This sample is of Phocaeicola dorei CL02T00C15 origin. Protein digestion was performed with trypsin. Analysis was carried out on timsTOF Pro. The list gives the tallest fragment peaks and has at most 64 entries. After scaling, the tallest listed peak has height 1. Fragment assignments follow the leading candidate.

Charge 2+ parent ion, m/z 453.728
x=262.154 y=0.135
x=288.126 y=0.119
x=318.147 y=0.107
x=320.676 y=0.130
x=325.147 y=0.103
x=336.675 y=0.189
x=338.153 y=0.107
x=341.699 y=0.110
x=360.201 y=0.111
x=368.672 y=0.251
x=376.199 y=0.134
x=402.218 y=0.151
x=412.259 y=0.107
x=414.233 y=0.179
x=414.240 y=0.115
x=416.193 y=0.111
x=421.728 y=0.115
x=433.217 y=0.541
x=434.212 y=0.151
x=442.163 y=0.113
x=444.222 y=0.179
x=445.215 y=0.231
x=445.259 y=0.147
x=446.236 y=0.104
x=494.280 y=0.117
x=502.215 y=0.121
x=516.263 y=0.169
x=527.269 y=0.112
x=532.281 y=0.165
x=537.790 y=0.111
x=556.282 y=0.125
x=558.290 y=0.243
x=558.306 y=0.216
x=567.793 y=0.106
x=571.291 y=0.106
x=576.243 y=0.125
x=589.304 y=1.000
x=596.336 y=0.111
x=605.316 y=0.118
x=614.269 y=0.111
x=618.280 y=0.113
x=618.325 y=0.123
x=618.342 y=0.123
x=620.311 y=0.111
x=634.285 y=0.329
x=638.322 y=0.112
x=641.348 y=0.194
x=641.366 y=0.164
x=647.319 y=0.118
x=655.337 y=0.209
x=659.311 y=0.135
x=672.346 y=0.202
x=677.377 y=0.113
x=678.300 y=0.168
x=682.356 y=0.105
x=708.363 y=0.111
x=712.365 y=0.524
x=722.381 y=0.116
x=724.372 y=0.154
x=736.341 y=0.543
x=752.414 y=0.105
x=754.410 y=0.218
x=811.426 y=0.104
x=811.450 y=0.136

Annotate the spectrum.
376.199 y3 | 433.217 y4 | 532.281 y5 | 589.304 y6 | 736.341 y7 | 368.672 y7^2+ | 318.147 b3 | 618.280 b7 | 416.193 y4-NH3 | 571.291 y6-H2O | 336.675 y7-CH4SO^2+ | 421.728 precursor-CH4SO^2+ | 445.215 precursor-NH3^2+

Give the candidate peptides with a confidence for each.
1) GIM(ox)GVGSNR, very high

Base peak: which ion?
The annotation at m/z 589.304 is y6, which stands for the last 6 residues (GVGSNR), charge 1+.

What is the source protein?
Phospho-sugar mutase (FSA04_18895, A0A5C6KV42), residues 59 to 67 (shared; other genes: 1).

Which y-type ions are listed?
y3, y4, y5, y6 and y7.